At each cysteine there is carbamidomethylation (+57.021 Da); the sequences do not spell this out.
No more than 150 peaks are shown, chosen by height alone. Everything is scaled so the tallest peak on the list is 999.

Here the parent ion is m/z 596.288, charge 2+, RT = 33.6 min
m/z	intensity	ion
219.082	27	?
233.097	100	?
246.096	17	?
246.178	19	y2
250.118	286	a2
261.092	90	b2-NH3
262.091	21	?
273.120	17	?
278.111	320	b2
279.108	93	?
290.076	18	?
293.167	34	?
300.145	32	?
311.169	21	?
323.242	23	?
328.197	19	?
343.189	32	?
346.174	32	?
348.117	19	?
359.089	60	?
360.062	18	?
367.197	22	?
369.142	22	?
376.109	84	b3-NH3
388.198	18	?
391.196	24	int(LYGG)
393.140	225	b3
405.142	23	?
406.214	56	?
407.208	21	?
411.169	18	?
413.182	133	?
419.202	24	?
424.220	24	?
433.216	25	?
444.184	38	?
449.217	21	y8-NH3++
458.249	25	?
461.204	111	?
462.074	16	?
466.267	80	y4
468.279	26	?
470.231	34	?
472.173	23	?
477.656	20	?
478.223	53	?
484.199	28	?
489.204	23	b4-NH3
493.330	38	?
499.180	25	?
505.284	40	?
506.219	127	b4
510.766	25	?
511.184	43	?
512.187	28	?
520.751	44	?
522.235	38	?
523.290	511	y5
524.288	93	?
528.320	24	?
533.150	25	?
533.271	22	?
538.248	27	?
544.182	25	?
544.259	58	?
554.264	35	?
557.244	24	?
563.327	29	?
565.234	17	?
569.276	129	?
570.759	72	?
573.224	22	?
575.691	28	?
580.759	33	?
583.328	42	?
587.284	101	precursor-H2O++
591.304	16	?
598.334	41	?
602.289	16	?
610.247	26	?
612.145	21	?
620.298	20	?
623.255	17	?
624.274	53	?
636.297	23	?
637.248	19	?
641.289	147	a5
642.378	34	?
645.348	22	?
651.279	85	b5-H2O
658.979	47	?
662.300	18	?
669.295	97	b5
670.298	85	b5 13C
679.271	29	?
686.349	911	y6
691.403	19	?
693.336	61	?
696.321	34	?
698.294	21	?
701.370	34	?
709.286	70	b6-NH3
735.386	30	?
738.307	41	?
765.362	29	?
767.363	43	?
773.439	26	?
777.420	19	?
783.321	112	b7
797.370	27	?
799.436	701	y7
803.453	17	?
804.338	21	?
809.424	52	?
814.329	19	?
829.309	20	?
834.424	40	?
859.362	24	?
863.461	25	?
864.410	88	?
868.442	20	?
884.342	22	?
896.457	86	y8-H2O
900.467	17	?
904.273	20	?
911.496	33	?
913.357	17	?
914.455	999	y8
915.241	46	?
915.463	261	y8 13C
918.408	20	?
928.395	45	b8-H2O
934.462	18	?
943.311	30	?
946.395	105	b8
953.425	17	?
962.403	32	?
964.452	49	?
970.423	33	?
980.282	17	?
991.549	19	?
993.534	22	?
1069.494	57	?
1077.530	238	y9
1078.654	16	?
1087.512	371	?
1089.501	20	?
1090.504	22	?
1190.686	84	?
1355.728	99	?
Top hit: NYDLYGGYKV
Confidence: 0.99
Modified residues: none | Elemental formula: C56H78N12O17 | Calculated mass: 1190.5608 Da | Explained intensity: 56% | Cleavages seen: 8 of 9 | Specificity: one end was not made by the enzyme

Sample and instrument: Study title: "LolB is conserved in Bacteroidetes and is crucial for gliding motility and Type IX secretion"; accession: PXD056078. Species of origin: Flavobacterium johnsoniae. Cleavage enzyme: trypsin. The mass spectrometer was timsTOF Pro.